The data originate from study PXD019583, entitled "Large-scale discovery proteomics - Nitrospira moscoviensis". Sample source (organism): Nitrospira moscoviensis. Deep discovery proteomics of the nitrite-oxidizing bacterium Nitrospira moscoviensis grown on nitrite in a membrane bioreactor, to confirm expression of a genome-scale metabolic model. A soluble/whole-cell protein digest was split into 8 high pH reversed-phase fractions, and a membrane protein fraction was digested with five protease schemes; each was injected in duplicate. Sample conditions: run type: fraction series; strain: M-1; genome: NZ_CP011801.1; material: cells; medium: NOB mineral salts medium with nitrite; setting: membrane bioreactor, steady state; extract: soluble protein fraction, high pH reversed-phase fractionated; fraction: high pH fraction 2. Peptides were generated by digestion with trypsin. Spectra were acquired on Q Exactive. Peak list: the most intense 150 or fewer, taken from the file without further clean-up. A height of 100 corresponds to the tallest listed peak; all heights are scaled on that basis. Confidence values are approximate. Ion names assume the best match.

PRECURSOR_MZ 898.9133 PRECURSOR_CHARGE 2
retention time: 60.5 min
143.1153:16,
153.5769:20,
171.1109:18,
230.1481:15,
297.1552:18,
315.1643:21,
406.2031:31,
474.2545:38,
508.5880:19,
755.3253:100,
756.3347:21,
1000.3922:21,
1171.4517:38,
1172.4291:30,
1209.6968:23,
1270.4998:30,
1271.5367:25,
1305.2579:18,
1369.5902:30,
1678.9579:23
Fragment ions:
m/z 143.1153: a2+
m/z 171.1109: b2+
m/z 297.1552: b4-H2O+
m/z 315.1643: b4+
m/z 406.2031: y4+
m/z 755.3253: y7+
m/z 756.3347: y7+ isotope
m/z 1171.4517: y11+
m/z 1270.4998: y12+
m/z 1369.5902: y13+
Assignment: GIGSIVVGDEN(+0.98)YGEGSSR
Confidence: 90%
Modifications: deamidation on N11 | Elemental formula: C74H117N21O31 | Share of listed intensity explained: 58% | Bond coverage: 7 of 17 | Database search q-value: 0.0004 | Protein: Aconitate hydratase A (acnA, A0A0K2G845) | Protein's organism: Nitrospira moscoviensis